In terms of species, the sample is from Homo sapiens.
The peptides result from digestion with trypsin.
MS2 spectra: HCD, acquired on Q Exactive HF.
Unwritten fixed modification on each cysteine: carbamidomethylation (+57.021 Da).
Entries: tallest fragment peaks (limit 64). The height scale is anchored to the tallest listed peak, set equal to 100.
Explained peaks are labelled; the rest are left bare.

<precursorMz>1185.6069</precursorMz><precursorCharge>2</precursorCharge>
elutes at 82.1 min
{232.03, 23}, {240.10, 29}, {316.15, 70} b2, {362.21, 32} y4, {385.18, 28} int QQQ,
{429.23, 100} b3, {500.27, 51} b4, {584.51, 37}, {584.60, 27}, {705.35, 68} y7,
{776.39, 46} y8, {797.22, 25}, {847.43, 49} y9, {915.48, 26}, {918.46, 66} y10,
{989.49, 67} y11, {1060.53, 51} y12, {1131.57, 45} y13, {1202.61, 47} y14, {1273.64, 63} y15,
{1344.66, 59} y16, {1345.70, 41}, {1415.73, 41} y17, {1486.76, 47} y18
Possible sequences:
1. DK(lac)LAQQQAAAAAAAAAAASQQGSAK: 75%
Observed mass: 2369.199 Da